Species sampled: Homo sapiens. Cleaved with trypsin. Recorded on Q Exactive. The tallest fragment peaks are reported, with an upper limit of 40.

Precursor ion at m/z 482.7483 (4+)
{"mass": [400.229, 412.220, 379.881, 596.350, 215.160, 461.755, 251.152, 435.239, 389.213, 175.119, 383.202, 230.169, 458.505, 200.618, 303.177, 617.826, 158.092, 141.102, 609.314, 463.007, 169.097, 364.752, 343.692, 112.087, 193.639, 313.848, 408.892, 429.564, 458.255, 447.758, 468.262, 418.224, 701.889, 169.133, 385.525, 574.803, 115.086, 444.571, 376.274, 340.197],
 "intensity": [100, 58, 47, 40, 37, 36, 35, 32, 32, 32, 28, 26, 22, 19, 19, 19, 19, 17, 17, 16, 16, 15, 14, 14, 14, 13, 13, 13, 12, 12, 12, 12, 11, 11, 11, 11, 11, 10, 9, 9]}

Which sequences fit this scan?
[TMT6plex]-RDAGGPRPES[Phospho]PVPAGR, secure

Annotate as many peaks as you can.
112.087 imm(R-17), 141.102 int PA-28, 158.092 y1-17, 169.097 int PA, 175.119 y1, 193.639 b1(2+), 200.618 y4(2+), 230.169 intact tag, 251.152 b2(2+), 303.177 y3, 313.848 b7(3+), 343.692 b5(2+), 383.202 y4-17, 389.213 b9(3+), 400.229 y4, 458.255 prec-98(4+), 458.505 prec-98(4+) iso1, 461.755 b7-17(2+), 574.803 b9-17(2+), 596.350 y6, 617.826 b10-98(2+)

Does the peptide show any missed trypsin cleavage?
1 left uncut: after R1.